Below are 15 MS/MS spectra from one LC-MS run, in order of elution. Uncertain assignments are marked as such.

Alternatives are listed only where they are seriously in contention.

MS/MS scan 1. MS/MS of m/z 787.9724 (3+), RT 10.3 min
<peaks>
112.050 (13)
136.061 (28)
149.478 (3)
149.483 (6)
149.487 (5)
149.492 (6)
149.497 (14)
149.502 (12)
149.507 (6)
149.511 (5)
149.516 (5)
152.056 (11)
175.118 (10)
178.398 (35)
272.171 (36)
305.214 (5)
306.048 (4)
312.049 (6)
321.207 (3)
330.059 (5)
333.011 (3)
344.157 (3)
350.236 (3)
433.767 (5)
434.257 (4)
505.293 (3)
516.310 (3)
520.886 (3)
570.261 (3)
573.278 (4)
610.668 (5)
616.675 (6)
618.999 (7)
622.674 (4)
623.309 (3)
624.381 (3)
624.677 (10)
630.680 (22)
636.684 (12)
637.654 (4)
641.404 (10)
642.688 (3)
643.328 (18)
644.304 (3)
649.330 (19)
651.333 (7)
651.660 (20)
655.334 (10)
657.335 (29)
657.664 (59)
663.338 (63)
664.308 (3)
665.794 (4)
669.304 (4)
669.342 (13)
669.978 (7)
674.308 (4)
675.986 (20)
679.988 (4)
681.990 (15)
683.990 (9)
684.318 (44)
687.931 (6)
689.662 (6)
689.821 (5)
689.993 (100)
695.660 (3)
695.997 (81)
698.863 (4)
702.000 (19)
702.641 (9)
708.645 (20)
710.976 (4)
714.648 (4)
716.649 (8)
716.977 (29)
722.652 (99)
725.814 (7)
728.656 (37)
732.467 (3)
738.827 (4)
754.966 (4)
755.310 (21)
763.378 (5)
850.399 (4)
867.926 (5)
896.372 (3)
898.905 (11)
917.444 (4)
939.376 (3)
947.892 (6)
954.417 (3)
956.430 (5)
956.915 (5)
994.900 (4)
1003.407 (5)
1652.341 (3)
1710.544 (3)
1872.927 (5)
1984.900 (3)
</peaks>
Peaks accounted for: nothing assigned
Best match: unassigned

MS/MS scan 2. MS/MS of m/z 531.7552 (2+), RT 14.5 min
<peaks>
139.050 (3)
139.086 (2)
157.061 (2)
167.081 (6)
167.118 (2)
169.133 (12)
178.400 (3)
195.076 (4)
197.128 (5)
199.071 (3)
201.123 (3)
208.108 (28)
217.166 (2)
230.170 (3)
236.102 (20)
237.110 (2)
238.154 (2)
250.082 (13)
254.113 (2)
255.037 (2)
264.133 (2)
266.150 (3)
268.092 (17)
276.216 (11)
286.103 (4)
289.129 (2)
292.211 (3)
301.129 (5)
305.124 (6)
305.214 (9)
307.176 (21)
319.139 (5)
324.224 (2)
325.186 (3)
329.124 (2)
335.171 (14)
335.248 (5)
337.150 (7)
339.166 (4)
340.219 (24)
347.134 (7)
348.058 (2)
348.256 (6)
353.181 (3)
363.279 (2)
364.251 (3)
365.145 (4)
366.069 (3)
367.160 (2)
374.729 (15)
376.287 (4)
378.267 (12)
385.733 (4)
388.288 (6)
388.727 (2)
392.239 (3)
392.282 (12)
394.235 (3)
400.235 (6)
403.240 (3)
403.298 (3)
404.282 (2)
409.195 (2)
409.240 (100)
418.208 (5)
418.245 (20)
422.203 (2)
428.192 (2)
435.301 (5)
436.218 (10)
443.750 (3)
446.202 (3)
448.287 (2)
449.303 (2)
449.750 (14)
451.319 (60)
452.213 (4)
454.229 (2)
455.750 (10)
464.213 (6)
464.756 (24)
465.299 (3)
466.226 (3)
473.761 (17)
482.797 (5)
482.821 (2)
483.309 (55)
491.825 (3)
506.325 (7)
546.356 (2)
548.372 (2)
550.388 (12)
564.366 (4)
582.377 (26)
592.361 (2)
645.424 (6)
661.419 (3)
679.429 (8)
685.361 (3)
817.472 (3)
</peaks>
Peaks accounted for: nothing assigned
Best match: unidentified

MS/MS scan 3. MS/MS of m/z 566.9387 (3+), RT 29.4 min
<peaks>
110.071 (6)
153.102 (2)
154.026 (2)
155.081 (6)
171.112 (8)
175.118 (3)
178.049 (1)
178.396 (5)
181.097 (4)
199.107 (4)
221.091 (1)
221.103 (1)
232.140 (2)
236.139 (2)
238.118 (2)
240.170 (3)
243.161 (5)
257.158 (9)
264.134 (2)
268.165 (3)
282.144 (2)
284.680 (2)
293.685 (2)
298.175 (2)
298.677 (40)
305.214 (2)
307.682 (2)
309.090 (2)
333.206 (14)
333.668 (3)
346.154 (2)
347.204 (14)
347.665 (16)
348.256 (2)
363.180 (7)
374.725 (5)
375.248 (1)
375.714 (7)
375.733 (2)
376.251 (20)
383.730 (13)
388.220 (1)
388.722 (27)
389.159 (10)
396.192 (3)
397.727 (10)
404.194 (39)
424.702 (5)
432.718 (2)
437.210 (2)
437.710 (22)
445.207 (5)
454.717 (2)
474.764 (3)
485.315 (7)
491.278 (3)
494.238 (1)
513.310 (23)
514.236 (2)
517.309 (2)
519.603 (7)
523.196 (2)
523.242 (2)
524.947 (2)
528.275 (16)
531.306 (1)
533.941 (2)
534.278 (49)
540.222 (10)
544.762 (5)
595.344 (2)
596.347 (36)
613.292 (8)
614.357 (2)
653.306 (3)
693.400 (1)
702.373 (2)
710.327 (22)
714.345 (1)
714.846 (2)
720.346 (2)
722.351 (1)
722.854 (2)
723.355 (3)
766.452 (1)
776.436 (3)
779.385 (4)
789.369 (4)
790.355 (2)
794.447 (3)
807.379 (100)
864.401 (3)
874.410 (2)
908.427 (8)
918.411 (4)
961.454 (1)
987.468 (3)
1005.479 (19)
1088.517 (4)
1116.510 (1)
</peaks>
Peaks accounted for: nothing assigned
Best match: no reliable match

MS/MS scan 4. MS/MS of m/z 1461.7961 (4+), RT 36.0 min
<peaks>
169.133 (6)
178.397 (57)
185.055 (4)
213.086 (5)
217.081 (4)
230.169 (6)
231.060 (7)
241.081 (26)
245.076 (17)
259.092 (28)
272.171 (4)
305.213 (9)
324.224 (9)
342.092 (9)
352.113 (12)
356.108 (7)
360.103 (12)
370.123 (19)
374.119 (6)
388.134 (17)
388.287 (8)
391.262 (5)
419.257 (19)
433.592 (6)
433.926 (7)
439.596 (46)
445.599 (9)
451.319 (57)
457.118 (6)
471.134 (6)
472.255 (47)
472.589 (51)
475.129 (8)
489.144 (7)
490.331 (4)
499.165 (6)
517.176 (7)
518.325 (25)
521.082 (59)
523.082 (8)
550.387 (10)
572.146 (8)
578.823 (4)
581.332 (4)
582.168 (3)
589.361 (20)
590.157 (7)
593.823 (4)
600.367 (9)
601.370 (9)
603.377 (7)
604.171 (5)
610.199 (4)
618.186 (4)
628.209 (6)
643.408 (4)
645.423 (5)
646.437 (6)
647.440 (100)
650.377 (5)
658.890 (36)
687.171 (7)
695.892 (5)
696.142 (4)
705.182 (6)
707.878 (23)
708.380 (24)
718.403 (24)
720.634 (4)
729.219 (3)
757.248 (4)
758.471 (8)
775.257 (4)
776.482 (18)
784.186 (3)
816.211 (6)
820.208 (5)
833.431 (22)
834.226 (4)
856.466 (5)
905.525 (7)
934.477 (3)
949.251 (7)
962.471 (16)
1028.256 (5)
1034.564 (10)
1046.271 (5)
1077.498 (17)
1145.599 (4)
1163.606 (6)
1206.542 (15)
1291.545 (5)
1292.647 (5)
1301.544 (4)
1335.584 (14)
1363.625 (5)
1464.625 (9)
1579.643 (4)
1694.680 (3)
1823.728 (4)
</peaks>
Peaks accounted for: nothing assigned
Best match: no confident match

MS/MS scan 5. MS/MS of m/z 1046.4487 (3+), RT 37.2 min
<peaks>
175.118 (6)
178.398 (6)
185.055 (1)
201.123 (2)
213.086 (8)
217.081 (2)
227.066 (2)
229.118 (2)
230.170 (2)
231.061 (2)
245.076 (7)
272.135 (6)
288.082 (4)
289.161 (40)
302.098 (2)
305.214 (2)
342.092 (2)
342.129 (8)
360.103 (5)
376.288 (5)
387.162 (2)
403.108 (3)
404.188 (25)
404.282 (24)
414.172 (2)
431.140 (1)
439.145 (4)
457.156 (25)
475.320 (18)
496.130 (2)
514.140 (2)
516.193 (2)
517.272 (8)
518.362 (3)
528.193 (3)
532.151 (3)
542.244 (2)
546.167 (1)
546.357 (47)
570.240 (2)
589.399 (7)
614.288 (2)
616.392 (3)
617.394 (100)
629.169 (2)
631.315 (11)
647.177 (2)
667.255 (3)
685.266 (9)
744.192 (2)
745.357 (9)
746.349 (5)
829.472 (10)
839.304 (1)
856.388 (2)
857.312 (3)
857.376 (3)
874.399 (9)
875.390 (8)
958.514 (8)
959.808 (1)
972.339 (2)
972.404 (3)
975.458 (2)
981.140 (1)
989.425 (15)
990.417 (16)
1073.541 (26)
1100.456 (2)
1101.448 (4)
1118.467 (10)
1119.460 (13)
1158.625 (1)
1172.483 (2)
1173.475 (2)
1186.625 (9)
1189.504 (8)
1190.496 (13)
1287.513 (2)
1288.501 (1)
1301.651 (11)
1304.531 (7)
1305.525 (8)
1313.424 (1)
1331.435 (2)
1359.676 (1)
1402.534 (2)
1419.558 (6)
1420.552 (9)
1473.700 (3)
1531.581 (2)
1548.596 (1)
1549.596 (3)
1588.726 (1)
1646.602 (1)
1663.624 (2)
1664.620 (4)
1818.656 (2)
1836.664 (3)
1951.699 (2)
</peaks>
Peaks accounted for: nothing assigned
Best match: no confident match

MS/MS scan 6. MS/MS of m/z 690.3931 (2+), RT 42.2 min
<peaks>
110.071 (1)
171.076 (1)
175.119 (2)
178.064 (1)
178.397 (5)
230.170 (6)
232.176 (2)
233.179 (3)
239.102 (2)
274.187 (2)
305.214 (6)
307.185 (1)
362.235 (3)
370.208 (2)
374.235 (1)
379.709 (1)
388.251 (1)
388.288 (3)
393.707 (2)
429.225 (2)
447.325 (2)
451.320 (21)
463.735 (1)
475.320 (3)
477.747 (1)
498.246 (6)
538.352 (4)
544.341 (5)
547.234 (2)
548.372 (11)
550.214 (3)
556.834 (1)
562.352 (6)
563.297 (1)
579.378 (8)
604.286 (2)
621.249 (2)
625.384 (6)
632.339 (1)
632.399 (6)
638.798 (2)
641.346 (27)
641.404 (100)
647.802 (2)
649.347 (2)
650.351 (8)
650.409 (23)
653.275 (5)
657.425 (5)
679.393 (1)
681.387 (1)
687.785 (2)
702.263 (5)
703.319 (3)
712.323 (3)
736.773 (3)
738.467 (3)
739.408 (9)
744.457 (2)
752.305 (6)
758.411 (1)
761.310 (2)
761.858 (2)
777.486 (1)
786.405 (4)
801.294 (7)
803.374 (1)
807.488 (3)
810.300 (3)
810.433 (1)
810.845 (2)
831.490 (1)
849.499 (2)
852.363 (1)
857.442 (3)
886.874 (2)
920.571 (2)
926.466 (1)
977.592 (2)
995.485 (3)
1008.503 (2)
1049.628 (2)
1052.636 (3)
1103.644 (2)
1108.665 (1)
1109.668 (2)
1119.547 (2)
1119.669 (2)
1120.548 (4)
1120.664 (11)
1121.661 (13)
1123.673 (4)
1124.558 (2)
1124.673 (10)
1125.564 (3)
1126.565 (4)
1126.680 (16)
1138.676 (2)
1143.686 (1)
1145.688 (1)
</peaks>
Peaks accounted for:
  305.214 tag ion
  362.235 b1
  447.325 a2
  451.320 y1
  475.320 b2
  538.352 y2
  544.341 b3-H3PO4
  625.384 y3
  641.404 precursor-H3PO4^2
  657.425 b4-H3PO4
  681.387 precursor-H2O^2
  738.467 y4
  744.457 b5-H3PO4
  807.488 y5-H3PO4
  831.490 b6-H3PO4
  920.571 y6-H3PO4
Best match: [+304.2071]-GIS[+79.9663]ISSK[+304.2071]
Confidence in the match: uncertain
Alternative assignments: nothing close

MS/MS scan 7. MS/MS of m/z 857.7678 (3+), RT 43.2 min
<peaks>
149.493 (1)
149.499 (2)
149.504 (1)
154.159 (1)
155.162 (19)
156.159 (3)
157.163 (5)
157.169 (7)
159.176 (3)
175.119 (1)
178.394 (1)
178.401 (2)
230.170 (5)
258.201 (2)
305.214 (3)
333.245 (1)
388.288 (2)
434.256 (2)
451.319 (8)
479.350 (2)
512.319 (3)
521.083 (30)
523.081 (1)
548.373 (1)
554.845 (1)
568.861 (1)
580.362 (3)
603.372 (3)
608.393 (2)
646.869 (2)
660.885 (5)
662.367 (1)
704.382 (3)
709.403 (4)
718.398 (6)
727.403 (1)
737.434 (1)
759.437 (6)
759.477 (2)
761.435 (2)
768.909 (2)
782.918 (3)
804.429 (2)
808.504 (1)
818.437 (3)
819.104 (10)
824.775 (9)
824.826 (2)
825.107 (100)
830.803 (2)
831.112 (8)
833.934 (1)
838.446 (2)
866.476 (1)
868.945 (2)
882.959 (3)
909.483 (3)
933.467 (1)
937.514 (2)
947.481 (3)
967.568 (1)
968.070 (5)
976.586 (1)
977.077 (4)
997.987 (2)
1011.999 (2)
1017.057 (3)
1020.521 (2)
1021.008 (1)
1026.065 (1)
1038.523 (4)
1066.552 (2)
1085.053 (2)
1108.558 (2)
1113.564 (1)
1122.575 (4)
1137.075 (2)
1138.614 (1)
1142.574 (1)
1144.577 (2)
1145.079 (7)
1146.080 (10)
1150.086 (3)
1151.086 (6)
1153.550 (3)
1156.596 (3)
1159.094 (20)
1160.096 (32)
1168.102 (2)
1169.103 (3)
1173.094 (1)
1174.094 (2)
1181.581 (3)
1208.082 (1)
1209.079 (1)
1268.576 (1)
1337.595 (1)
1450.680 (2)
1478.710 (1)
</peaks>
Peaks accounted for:
  175.119 y1
  305.214 tag ion
  660.885 y7^2
  718.398 y8^2
  782.918 y9^2
  818.437 y10^2
  825.107 precursor-H3PO4^3
  1150.086 b14-H3PO4^2
  1153.550 b8-H3PO4
Best match: [+304.2071]-S[+79.9663]AIS[+79.9663]IAEDEEWK[+304.2071]RLR
Confidence in the match: outside chance
Alternative assignments: [+304.2071]-S[+79.9663]AIS[+79.9663]LAEDEEWK[+304.2071]RIR, outside chance
Mass alone cannot separate the I and L versions.

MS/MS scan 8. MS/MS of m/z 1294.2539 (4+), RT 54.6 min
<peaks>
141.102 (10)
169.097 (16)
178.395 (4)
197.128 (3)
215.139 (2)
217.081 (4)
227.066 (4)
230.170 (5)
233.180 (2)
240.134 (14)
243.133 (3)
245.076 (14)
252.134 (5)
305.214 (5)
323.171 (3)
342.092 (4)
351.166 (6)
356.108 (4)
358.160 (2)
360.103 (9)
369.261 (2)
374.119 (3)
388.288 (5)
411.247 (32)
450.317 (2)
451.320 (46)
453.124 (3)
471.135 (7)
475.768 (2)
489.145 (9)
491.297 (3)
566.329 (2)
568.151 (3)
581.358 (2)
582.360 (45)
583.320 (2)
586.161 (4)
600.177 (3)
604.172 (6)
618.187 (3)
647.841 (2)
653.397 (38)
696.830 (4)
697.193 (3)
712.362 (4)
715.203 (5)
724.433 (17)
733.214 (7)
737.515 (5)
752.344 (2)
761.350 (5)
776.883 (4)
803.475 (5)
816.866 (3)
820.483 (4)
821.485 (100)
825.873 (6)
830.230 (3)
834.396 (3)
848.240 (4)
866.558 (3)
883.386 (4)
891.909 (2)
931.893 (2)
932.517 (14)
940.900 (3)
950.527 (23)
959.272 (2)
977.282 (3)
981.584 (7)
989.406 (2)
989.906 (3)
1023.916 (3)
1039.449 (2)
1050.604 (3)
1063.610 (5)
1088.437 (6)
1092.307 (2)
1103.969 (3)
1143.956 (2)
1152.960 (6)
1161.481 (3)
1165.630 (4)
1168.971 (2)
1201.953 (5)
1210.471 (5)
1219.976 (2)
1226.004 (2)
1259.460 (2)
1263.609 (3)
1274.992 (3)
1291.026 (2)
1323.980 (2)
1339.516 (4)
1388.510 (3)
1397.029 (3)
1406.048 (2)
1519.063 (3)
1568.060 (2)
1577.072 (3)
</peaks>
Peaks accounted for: nothing assigned
Best match: no peptide assigned

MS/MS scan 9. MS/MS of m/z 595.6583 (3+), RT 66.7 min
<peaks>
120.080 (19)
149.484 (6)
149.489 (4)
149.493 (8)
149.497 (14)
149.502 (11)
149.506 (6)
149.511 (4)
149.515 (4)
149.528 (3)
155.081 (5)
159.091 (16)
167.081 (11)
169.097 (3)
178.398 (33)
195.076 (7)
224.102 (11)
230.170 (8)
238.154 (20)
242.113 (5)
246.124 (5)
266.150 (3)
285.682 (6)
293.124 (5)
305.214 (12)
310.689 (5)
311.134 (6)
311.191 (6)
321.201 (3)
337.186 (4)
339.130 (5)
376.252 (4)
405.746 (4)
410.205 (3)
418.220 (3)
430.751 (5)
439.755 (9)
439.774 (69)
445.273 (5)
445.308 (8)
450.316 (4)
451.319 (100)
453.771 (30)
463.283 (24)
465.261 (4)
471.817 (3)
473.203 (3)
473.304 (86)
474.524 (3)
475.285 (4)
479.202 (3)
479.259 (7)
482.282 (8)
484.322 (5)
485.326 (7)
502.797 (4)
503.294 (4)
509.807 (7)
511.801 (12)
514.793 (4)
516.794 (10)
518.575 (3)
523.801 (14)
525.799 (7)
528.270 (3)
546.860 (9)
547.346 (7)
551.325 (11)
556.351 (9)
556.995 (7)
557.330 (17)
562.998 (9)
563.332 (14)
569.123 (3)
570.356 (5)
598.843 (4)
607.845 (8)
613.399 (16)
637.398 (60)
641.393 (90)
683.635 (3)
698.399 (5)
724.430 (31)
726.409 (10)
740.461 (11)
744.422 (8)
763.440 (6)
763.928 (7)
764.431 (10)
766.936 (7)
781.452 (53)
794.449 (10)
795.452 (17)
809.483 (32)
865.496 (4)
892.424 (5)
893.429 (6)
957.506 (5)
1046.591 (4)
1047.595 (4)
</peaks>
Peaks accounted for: nothing assigned
Best match: no peptide assigned

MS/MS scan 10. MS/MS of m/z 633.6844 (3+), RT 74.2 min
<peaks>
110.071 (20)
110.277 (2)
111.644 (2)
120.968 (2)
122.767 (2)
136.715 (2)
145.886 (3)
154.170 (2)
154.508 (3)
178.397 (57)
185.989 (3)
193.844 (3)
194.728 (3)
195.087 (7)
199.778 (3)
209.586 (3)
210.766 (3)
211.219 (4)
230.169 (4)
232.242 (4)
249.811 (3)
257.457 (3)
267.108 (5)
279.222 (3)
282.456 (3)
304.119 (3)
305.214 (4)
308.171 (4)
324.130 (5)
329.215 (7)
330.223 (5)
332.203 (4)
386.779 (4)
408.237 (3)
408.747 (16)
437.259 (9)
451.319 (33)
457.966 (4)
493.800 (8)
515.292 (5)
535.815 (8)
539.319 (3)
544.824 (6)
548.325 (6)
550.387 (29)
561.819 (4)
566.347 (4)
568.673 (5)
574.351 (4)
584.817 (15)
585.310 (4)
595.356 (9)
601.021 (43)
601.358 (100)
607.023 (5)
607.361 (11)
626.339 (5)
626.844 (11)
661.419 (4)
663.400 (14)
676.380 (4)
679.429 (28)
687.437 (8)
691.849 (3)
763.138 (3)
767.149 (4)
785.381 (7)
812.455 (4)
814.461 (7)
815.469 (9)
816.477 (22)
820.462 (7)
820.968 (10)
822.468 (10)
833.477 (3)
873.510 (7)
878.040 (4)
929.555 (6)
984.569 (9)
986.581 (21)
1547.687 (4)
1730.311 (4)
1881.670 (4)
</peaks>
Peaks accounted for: nothing assigned
Best match: unknown

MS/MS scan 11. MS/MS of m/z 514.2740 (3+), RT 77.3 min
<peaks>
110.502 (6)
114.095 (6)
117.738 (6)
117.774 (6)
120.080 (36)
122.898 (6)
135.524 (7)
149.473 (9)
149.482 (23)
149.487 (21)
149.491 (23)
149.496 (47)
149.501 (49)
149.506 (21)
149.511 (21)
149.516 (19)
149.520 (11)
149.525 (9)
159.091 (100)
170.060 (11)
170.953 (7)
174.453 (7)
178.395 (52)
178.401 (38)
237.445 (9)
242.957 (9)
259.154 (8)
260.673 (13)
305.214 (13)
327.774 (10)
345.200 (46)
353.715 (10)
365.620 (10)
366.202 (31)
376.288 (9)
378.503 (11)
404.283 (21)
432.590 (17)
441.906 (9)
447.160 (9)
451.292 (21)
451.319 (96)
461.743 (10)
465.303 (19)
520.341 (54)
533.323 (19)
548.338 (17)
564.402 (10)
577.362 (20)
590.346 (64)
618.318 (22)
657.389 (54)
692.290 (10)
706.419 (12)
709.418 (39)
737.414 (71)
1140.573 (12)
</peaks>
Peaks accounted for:
  120.080 immonium F
  159.091 immonium W
  260.673 y2-H3PO4^2
  305.214 tag ion
  353.715 y3-H3PO4^2
  376.288 a1
  404.283 b1
  451.319 y1
  520.341 y2-H3PO4
  533.323 b2
  590.346 b3
  618.318 y2
  706.419 y3-H3PO4
  709.418 a4
  737.414 b4
Best match: [+304.2071]-VEGFWS[+79.9663]K[+304.2071]
Confidence in the match: probable
Alternative assignments: nothing close
Modified residues: a TMTpro tag on the N-terminus, phosphorylation on S6 and a TMTpro tag on K7
Monoisotopic mass: 1539.7984 Da
Protein's organism: Homo sapiens

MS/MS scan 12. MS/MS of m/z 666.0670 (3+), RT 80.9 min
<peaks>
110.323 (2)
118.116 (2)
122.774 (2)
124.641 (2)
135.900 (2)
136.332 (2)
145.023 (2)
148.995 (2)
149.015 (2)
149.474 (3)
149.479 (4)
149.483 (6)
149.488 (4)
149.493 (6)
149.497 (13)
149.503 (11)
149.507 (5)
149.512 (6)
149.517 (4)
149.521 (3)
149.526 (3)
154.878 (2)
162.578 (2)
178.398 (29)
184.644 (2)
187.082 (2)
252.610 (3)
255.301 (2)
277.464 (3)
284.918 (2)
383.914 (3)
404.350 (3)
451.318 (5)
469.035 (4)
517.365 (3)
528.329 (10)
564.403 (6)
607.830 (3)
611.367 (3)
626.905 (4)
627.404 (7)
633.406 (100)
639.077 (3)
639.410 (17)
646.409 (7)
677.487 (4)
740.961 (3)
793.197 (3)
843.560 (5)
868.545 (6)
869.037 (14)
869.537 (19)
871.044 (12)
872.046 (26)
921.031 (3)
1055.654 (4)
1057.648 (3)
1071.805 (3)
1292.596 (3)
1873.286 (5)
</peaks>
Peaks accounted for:
  451.318 y1
  517.365 b2
  528.329 b7^2
  564.403 y2
  611.367 b9-H3PO4^2
  626.905 y9-H3PO4^2
  633.406 precursor-H3PO4^3
  646.409 b3
  677.487 y3
  740.961 y11-H3PO4^2
  843.560 y5-H3PO4
  1055.654 b7
Best match: [+304.2071]-LVEPVGRPS[+79.9663]ILK[+304.2071]
Confidence in the match: probable
Alternative assignments: nothing close
Modified residues: a TMTpro tag on the N-terminus, phosphorylation on S9 and a TMTpro tag on K12
Monoisotopic mass: 1995.1779 Da
Protein's organism: Homo sapiens

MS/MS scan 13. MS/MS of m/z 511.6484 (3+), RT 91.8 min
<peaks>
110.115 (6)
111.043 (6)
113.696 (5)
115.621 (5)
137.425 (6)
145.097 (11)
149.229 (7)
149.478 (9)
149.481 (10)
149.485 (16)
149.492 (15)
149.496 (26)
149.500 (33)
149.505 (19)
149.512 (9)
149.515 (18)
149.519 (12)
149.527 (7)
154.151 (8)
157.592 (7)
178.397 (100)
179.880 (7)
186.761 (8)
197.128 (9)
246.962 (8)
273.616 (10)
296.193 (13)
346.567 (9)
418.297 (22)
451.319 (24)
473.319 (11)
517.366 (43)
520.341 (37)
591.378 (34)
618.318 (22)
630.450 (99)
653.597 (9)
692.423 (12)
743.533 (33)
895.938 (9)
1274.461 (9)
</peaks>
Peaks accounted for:
  296.193 y3-H3PO4^2
  418.297 b1
  451.319 y1
  517.366 b2
  520.341 y2-H3PO4
  591.378 y3-H3PO4
  618.318 y2
  630.450 b3
  692.423 y4-H3PO4
  743.533 b4
Best match: [+304.2071]-LVLLTAS[+79.9663]K[+304.2071]
Confidence in the match: secure
Alternative assignments: nothing close
Modified residues: a TMTpro tag on the N-terminus, phosphorylation on S7 and a TMTpro tag on K8
Monoisotopic mass: 1531.9236 Da
Protein's organism: Homo sapiens

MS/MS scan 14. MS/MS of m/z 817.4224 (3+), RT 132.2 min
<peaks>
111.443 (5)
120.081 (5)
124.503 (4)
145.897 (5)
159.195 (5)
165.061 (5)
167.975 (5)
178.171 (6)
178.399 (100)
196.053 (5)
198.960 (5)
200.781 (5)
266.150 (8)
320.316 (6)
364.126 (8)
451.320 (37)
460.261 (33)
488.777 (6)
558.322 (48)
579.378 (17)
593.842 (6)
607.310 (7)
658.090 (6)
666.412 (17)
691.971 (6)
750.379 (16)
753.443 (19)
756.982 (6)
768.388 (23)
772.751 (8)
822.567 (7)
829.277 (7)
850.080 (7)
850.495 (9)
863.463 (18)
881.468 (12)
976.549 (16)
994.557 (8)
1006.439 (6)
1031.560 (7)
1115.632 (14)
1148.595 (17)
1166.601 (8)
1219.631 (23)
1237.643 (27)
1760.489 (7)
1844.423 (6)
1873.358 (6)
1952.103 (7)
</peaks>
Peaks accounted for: nothing assigned
Best match: none found

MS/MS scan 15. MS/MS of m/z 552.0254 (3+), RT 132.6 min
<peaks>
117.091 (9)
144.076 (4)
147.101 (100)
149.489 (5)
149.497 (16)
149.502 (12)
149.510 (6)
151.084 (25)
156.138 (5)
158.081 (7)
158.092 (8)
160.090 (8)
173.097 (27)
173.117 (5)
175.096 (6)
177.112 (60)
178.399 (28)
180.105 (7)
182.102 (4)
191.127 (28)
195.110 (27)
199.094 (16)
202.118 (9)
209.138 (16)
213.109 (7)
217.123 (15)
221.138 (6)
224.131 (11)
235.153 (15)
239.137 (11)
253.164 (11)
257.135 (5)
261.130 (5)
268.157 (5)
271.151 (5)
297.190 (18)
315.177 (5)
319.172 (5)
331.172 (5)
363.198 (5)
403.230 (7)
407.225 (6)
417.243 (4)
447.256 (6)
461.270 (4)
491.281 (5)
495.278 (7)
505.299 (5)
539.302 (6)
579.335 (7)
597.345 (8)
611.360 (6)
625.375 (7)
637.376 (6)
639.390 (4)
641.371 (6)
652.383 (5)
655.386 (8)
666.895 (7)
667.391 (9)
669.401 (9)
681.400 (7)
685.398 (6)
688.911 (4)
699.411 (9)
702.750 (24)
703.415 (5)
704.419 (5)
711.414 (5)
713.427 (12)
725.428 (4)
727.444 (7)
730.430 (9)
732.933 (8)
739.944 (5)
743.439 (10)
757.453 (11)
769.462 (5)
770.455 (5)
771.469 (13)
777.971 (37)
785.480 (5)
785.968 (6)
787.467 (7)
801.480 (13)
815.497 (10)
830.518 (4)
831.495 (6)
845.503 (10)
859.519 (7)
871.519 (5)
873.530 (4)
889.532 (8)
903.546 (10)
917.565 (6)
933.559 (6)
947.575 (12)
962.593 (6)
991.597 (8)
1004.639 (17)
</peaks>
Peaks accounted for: nothing assigned
Best match: unknown

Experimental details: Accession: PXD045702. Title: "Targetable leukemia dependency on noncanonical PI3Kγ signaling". The sample was prepared from Homo sapiens. The study examines the dependency of acute leukemia cells on noncanonical PI3Kγ signaling, including PAK1 as a substrate, and the effects of the PI3Kγ inhibitor eganelisib. These runs are two injections of one TMTpro-18plex multiplexed phosphopeptide-enriched sample, so the conditions are mixed within each run. Recorded for this sample: extract: phosphopeptide enrichment (Fe-NTA). enzyme=trypsin. How were the spectra acquired? On Orbitrap Fusion Lumos, using HCD.